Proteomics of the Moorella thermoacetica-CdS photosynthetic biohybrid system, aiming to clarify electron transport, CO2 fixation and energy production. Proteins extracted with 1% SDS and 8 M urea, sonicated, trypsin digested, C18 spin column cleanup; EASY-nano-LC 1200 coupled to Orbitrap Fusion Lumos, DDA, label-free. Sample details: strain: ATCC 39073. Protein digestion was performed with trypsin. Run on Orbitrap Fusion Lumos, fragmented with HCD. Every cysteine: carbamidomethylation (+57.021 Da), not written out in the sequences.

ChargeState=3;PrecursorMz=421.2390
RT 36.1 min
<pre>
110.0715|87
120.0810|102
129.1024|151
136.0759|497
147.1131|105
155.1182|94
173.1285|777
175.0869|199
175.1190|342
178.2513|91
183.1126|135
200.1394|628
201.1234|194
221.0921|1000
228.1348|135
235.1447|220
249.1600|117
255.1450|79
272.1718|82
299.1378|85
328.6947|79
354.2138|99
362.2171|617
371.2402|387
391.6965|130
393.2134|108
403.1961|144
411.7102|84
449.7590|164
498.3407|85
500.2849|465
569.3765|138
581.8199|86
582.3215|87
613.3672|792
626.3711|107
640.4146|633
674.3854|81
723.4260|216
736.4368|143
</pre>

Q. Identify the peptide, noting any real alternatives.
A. VYYLPPTRPR 0.99

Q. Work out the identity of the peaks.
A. 136.0759 immonium Y; 175.1190 y1+; 235.1447 a2+; 255.1450 y2-NH3+; 272.1718 y2+; 362.2171 y6++; 500.2849 y8++; 581.8199 y9++; 582.3215 y9++ isotope; 626.3711 y5+; 723.4260 y6+